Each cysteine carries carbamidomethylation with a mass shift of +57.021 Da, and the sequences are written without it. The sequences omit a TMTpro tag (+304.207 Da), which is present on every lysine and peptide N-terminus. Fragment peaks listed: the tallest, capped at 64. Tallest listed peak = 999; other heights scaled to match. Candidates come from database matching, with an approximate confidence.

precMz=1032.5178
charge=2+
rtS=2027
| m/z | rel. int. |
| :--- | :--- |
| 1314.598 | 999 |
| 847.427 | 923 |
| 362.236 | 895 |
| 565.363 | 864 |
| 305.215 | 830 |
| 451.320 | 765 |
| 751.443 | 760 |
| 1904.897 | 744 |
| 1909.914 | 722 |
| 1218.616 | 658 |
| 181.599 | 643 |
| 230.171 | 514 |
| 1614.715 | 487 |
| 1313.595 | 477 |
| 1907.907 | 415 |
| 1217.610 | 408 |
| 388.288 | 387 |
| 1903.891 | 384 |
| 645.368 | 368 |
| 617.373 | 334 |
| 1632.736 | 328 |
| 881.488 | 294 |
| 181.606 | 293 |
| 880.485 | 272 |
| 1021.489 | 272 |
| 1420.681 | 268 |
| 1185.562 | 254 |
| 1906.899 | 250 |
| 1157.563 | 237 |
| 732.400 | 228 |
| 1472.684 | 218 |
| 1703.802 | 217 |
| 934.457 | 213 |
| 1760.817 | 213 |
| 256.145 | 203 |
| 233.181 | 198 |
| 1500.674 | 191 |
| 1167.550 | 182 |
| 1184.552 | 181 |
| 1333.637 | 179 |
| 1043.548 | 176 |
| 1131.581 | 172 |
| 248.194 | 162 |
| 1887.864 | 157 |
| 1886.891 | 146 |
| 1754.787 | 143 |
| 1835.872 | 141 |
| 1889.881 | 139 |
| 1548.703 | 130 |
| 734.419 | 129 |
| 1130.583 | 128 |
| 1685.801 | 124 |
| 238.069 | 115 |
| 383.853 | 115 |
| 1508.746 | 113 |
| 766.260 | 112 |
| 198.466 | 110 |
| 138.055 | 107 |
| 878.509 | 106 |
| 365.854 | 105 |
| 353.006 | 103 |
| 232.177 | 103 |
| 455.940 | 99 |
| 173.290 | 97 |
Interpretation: GPWSDSSYEWNK
Probability correct: 0.99
Modifications: only the fixed ones
Formula: C82[13C]14H136N18[15N]4O28
Calculated mass: 2063.0246 Da
Error: -1.7 ppm
Backbone bonds with an ion: 10 of 11
Source protein: Calpain-1 catalytic subunit (Capn1, O35350)
Position in protein: 305-316
Protein's organism: Mus musculus
Precursor neutral mass: 2063.021 Da
Order not shown by the fragments: P2-W3
Identified fragments:
451.320  y1
565.363  y2
751.443  y3
880.485  y4
1043.548  y5
1130.583  y6
1217.610  y7
362.236  b1
645.368  b3
732.400  b4
847.427  b5
934.457  b6
1021.489  b7
1184.552  b8
1313.595  b9
734.419  y3-NH3
617.373  a3
305.215  whole tag
881.488  y4 iso1
1131.581  y6 iso1
1185.562  b8 iso1

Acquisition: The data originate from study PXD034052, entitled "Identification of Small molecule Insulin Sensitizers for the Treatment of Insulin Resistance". Sampled organism(s): Mus musculus. Conditions of this sample: multiplex: pooled TMTpro-16plex channels of mixed experimental conditions. Proteolysis: trypsin. Fragmentation: HCD; instrument: Orbitrap Eclipse.